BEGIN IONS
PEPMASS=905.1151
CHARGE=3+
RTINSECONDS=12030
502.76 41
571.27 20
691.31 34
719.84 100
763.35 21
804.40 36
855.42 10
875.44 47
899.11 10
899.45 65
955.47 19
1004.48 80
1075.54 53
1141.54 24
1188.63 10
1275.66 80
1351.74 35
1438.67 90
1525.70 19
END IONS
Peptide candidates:
1. RFDSAGISLGALSPEAHEALAEAMNR, probability 90%
Elemental formula: C115H185N35O39S | Calculated monoisotopic mass: 2712.3290 Da | Mass error: -2.0 ppm | Share of listed intensity explained: 96% | Cleavages seen: 9 of 25 | From protein: Glutamate synthase [NADPH] large chain (gltB, Q88CV4) | Measured neutral mass: 2712.323 Da | Order not shown by the fragments: R1-G10, P14-A16, A21-R26
Peak assignments:
  691.31 y(6)
  804.40 y(7) +L
  875.44 y(8) +A
  1004.48 y(9) +E
  1141.54 y(10) +H
  571.27 y(10) 2+
  1438.67 y(13) +PEA
  719.84 y(13) 2+
  1525.70 y(14) +S
  763.35 y(14) 2+
  502.76 b(10) 2+
  1075.54 b(11) +A
  1188.63 b(12) +L
  1275.66 b(13) +S
  855.42 b(17) 2+
  955.47 b(19) 2+ +EA
  899.11 precursor-H2O 3+
  899.45 precursor-NH3 3+

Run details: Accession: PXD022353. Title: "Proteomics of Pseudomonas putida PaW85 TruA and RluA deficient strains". The sample was taken from Pseudomonas putida KT2440. Enzyme: trypsin. The instrument was LTQ Orbitrap XL.